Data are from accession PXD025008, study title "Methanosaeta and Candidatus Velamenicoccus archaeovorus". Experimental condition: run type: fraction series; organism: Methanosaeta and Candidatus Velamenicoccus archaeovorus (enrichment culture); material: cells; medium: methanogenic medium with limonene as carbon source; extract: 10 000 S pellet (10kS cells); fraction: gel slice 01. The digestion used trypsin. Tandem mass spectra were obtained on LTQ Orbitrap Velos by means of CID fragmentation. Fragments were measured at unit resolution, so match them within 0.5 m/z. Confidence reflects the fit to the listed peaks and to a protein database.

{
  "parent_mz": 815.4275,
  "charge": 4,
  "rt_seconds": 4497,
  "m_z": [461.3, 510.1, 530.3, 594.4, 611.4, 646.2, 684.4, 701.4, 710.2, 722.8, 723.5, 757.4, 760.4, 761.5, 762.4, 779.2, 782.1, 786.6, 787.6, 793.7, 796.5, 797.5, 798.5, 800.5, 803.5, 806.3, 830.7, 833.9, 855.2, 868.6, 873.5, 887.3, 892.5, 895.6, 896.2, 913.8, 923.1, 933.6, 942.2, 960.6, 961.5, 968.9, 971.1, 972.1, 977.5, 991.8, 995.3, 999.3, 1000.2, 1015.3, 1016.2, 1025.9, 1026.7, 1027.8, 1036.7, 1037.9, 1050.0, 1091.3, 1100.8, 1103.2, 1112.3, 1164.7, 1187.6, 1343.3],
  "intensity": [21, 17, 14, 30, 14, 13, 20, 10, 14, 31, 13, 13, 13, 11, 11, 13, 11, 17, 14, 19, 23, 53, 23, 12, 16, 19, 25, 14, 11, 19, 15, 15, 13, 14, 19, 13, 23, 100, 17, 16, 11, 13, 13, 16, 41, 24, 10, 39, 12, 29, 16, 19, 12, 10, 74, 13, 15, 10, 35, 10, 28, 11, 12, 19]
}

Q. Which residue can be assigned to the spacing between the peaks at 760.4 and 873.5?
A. Spacing 113.1 -> leucine or isoleucine (L/I), residue mass 113.1.

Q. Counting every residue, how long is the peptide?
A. The peptide has 29 residues.

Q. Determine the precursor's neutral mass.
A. 3257.681 Da, obtained as 4 × (m/z − 1.00728).

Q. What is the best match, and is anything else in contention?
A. KM[Oxidation]EQDLAQVQPVATEVVVLQYIDAIDAQK [almost certain]

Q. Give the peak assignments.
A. 461.3 [y4] | 530.3 [b9++] | 594.4 [b10++] | 760.4 [y7] | 873.5 [y8] | 892.5 [b16++] | 942.2 [b17++] | 960.6 [b8] | 961.5 [b8 isotope] | 991.8 [b18++] | 1036.7 [y19++ or y9] | 1100.8 [y20++] | 1103.2 [b20-H2O++] | 1112.3 [b20++] | 1164.7 [y10] | 1187.6 [b10] | 1343.3 [b24++]

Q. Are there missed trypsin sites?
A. 1, namely after K1.

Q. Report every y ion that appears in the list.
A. y4, y7, y8, y10 and y20.

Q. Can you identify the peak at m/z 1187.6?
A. You are looking at b10 at m/z 1187.6, which corresponds to the first 10 residues (KMEQDLAQVQ), charge 1+.

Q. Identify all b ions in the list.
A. b8, b9, b10, b16, b17, b18, b20 and b24.